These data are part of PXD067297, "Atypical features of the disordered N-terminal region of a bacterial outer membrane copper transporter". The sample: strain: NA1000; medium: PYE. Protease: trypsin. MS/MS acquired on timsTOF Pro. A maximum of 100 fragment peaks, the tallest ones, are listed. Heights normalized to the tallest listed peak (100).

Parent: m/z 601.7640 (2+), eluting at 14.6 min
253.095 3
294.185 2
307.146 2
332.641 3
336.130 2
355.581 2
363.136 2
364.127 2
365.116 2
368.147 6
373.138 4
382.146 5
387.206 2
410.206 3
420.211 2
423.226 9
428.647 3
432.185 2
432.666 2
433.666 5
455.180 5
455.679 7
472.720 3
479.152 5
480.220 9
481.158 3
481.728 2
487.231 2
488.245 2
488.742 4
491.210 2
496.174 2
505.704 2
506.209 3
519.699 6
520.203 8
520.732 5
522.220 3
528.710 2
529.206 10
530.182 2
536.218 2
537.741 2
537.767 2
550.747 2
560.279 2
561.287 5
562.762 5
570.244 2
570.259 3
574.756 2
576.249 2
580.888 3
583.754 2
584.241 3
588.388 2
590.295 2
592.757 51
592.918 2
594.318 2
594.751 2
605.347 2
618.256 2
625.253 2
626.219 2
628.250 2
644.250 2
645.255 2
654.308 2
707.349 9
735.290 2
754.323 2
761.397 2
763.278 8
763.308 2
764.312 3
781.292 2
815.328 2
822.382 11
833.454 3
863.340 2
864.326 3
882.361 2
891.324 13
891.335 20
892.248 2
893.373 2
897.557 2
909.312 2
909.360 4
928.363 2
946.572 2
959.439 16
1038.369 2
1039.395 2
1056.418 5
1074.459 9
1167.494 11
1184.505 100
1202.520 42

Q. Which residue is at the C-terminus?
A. It is lysine (K).

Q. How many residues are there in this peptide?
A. A total of 9 residues.

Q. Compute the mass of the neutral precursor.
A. Computed: 1201.513 Da. Method: (m/z − 1.00728) × 2.

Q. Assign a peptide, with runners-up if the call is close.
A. {"QDHDFHEFK": "confident"}

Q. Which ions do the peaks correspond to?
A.
y2 294.185
y3 423.226
y4 560.279
y5 707.349
y6 822.382
y7 959.439
y7^2 480.220
y8 1074.459
y8^2 537.741
b4 496.174
b7 909.360
b7^2 455.180
b8 1056.418
b8^2 528.710
b3-H2O 363.136
b3-NH3 364.127
b4-NH3 479.152
b5-NH3 626.219
b6-NH3 763.278
b6-NH3^2 382.146
b7-H2O 891.335
b8-NH3 1039.395
b8-H2O^2 519.699
b8-NH3^2 520.203
p-H2O^2 592.757
p 1202.520
int DFHE 529.206

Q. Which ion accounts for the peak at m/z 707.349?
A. The annotation at m/z 707.349 is y5, which stands for the last 5 residues (FHEFK), charge 1+.